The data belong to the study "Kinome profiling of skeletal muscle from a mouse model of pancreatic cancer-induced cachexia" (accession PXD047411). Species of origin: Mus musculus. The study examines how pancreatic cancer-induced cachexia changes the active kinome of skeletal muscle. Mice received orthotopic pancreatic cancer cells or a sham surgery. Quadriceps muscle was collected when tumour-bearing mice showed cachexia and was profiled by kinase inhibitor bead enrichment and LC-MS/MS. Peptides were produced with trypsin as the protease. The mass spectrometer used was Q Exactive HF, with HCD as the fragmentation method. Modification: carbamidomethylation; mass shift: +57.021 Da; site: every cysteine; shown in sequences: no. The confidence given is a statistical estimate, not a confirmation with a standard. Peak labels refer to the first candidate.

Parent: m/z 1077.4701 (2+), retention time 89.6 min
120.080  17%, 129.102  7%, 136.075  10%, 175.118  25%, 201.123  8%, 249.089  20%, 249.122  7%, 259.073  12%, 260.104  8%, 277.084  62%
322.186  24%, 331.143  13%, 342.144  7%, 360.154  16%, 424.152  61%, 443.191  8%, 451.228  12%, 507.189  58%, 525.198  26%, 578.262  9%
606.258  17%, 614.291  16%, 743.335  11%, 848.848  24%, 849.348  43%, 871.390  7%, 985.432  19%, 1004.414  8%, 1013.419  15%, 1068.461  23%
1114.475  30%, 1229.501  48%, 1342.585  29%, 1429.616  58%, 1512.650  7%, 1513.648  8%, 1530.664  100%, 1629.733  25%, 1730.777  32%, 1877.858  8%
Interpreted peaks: 175.118 is y1, 322.186 is y2, 451.228 is y3, 614.291 is y4, 743.335 is y5, 871.390 is y6, 985.432 is y7, 1114.475 is y8, 1229.501 is y9, 1342.585 is y10, 1429.616 is y11, 1530.664 is y12, 1629.733 is y13, 1730.777 is y14, 1877.858 is y15, 277.084 is b2, 424.152 is b3, 525.198 is b4, 1512.650 is y12-H2O, 1513.648 is y12-NH3, 259.073 is b2-H2O, 360.154 is b3-CH4SO, 507.189 is b4-H2O, 606.258 is b5-H2O, 249.089 is a2, 1068.461 is p-H2O²⁺, 201.123 is int TV, 249.122 is int FT, 120.080 is immonium F, 136.075 is immonium Y
First choice: M[+15.9949]EFTVTSLDENQEYEFR - firm
Modified residues: oxidation on M1
Formula: C93H136N22O35S
Calculated mass: 2152.9259 Da
Error: -0.1 ppm
Matched intensity: 85%
Cleavages seen: 15 of 16
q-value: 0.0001
From protein: Titin (Ttn, A2ASS6)
Position in protein: 20349-20365
Taxon: Mus musculus
Neutral mass: 2152.926 Da
Order not shown by the fragments: M1-E2